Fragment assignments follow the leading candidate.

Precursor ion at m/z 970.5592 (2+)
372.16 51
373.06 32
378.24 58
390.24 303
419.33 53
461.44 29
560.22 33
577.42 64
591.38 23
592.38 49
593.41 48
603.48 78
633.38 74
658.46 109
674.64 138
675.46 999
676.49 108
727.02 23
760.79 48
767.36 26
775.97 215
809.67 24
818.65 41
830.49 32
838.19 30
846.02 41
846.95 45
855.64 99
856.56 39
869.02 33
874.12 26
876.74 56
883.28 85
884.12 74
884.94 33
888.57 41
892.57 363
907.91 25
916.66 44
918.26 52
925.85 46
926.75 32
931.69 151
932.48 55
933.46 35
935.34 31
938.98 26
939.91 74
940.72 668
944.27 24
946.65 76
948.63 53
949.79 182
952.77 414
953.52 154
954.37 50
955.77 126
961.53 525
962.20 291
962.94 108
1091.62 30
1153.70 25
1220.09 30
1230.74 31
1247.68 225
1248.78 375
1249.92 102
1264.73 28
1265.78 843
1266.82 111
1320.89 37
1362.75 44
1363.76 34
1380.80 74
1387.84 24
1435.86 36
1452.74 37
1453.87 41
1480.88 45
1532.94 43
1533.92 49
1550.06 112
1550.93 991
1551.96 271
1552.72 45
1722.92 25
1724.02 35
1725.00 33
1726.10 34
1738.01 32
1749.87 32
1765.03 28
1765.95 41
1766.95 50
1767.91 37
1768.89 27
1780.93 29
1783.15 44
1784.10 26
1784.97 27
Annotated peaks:
390.24,y3 +QSR
592.38,y5 +SD
1265.78,y8 +QLK(+304.21)
1380.80,y9 +D
461.44,b1 +(+304.21)-R
675.46,b3 +VD
916.66,b5 +QL
1435.86,b7 +K(+304.21)S
1550.93,b8 +D
775.97,b8++
1765.95,b10 +QS
372.16,y3-H2O
1247.68,y8-H2O
1248.78,y8-NH3
1362.75,y9-H2O
658.46,b3-NH3
1532.94,b8-H2O
1533.92,b8-NH3
961.53,precursor-H2O++
676.49,b3 iso1
1249.92,y8-NH3 iso1
1266.82,y8 iso1
1551.96,b8 iso1
1766.95,b10 iso1
Candidate sequences: {"(+304.21)-RVDQLK(+304.21)SDQSR": "confident, 99%"}
Precursor mass error: -3.0 ppm
Explained intensity: 51%
Backbone bonds with an ion: 8 of 10
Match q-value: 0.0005
Protein's organism: Homo sapiens
Residues whose order the peaks leave open: Q4-L5, Q9-S10

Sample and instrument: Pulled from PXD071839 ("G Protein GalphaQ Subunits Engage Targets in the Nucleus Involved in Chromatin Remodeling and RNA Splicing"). Derived from Homo sapiens. The sample was digested using trypsin. Run on Orbitrap Fusion, fragmented with CID. Fragment m/z values are accurate only to about 0.5.